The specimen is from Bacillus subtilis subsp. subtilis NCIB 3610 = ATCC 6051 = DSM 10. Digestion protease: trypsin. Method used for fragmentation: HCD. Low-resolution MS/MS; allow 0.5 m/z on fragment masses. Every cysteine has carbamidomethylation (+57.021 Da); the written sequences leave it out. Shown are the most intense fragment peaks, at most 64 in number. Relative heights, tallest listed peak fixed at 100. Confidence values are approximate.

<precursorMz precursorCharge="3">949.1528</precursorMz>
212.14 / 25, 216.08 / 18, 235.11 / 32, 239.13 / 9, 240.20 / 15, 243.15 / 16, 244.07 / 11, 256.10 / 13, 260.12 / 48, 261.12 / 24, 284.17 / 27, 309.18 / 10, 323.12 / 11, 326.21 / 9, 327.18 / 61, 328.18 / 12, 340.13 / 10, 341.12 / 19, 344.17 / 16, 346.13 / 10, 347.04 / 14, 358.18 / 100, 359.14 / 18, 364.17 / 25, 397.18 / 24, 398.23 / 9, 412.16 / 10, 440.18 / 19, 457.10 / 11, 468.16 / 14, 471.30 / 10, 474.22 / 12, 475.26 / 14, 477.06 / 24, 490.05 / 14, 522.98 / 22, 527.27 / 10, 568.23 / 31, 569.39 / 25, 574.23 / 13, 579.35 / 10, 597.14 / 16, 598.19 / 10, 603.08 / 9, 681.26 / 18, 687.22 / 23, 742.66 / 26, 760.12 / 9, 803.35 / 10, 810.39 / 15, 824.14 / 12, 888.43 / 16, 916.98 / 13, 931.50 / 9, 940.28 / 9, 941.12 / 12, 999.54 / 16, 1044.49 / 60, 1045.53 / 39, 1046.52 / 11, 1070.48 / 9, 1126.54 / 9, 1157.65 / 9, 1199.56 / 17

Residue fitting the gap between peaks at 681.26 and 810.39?
Measured gap 129.13 versus residue mass 129.04: a match to glutamate (E).

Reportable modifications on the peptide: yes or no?
Nope.

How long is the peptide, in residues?
Residues: 24.

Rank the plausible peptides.
MQSQKPWLAEYPNDIPHELPLPNK (0.99)

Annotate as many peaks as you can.
358.18 y3 +PNK | 471.30 y4 +L | 568.23 y5 +P | 681.26 y6 +L | 810.39 y7 +E | 1044.49 y9 +PH | 522.98 y9(2+) | 1157.65 y10 +I | 579.35 y10(2+) | 824.14 y14(2+) | 888.43 y15(2+) +E | 260.12 b2 +MQ | 347.04 b3 +S | 475.26 b4 +Q | 603.08 b5 +K | 999.54 b8 +PWL | 1070.48 b9 +A | 1199.56 b10 +E | 340.13 y3-18 | 941.12 b16-18(2+) | 243.15 y2-18 or b2-17 | 341.12 y3-17 or y6(2+) | 457.10 b4-18 or y12-18(3+) | 359.14 y3 iso1 | 1045.53 y9 iso1

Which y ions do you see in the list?
y3, y4, y5, y6, y7, y9, y10, y14 and y15.

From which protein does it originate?
Long-chain-fatty-acid--CoA ligase (lcfA, P94547), residues 1 to 24.